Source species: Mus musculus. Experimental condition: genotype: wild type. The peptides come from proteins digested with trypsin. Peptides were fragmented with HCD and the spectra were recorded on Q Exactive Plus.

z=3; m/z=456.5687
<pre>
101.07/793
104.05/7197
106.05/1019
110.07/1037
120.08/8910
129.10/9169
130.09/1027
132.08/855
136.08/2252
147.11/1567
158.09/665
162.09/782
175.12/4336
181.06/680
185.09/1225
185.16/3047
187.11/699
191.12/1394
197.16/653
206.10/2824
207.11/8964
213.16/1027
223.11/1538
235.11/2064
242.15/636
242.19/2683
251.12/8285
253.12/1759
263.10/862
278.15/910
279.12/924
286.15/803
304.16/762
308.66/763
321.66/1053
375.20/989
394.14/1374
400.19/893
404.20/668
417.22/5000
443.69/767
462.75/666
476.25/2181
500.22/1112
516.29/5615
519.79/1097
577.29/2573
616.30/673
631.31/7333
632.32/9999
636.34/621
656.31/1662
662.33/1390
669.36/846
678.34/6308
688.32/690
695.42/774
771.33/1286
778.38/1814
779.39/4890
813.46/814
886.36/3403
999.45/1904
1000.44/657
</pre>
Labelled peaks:
y1: 175.12
y2: 304.16
y5: 656.31
y6: 771.33
y7: 886.36
y7++: 443.69
y8: 999.45
y8++: 500.22
y1-NH3: 158.09
y2-H2O: 286.15
a1: 129.10
a2: 242.19
Imm-H: 110.07
Ranking:
1. (+57.02)-VLVLDDTNHER | about even